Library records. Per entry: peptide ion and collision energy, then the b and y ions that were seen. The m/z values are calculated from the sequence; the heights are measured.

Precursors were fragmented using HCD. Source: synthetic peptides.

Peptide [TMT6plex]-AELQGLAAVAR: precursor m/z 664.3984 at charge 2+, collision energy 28
<peak mz="175.119" i="100"/>(y1) <peak mz="430.250" i="86"/>(b2) <peak mz="657.404" i="59"/>(y7)
<peak mz="301.207" i="57"/>(b1) <peak mz="898.547" i="53"/>(y9) <peak mz="785.463" i="47"/>(y8)
<peak mz="543.334" i="46"/>(b3) <peak mz="983.572" i="46"/>(b8) <peak mz="671.393" i="43"/>(b4)
<peak mz="1027.589" i="43"/>(y10) <peak mz="912.535" i="34"/>(b7) <peak mz="1153.678" i="33"/>(b10)
<peak mz="1082.641" i="29"/>(b9) <peak mz="728.414" i="26"/>(b5) <peak mz="841.498" i="26"/>(b6)
<peak mz="487.299" i="15"/>(y5) <peak mz="416.262" i="11"/>(y4) <peak mz="246.156" i="9"/>(y2)
<peak mz="345.224" i="8"/>(y3)

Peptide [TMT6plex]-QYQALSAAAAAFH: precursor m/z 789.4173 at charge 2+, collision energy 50
<peak mz="156.077" i="100"/>(y1) <peak mz="649.351" i="48"/>(b3) <peak mz="720.388" i="41"/>(b4)
<peak mz="358.229" i="40"/>(b1) <peak mz="521.292" i="25"/>(b2) <peak mz="833.472" i="9"/>(b5)
<peak mz="303.145" i="7"/>(y2) <peak mz="920.504" i="7"/>(b6) <peak mz="991.541" i="2"/>(b7)
<peak mz="1062.578" i="1"/>(b8)

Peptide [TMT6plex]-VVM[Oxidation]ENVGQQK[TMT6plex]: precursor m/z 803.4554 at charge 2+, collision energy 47
<peak mz="329.239" i="100"/>(b1) <peak mz="428.307" i="39"/>(b2) <peak mz="376.276" i="34"/>(y1)
<peak mz="689.414" i="24"/>(y4) <peak mz="504.334" i="20"/>(y2) <peak mz="788.483" i="8"/>(y5)
<peak mz="632.393" i="6"/>(y3) <peak mz="902.526" i="4"/>(y6) <peak mz="1031.568" i="4"/>(y7)
<peak mz="818.428" i="3"/>(b5)

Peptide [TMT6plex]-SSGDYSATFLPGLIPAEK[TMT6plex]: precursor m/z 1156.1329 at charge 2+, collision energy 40
<peak mz="673.408" i="100"/>(y4) <peak mz="576.283" i="53"/>(b4) <peak mz="998.463" i="34"/>(b8)
<peak mz="1145.531" i="30"/>(b9) <peak mz="376.276" i="29"/>(y1) <peak mz="826.378" i="25"/>(b6)
<peak mz="897.415" i="24"/>(b7) <peak mz="1258.615" i="23"/>(b10) <peak mz="1053.651" i="22"/>(y8)
<peak mz="739.346" i="16"/>(b5) <peak mz="505.318" i="13"/>(y2) <peak mz="786.492" i="10"/>(y5)
<peak mz="317.202" i="9"/>(b1) <peak mz="404.234" i="6"/>(b2) <peak mz="1412.690" i="5"/>(b12)
<peak mz="461.256" i="4"/>(b3) <peak mz="956.598" i="3"/>(y7) <peak mz="899.576" i="2"/>(y6)
<peak mz="1525.774" i="2"/>(b13) <peak mz="1166.735" i="1"/>(y9)

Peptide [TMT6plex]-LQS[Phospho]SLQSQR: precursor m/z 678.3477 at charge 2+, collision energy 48
<peak mz="175.119" i="100"/>(y1) <peak mz="343.254" i="55"/>(b1) <peak mz="471.313" i="21"/>(b2)
<peak mz="303.178" i="12"/>(y2) <peak mz="390.210" i="12"/>(y3) <peak mz="631.352" i="6"/>(y5)
<peak mz="518.268" i="5"/>(y4) <peak mz="718.384" i="5"/>(y6)

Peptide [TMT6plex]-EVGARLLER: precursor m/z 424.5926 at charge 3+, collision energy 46
<peak mz="175.119" i="100"/>(y1) <peak mz="359.213" i="84"/>(b1) <peak mz="515.303" i="55"/>(b3)
<peak mz="371.724" i="40"/>(b5++) <peak mz="458.281" i="33"/>(b2) <peak mz="417.246" i="29"/>(y3)
<peak mz="530.330" i="27"/>(y4) <peak mz="304.162" i="18"/>(y2) <peak mz="586.340" i="18"/>(b4)
<peak mz="457.283" i="10"/>(y8++) <peak mz="407.748" i="4"/>(y7++) <peak mz="757.468" i="4"/>(y6)
<peak mz="428.266" i="3"/>(b6++) <peak mz="484.808" i="1"/>(b7++)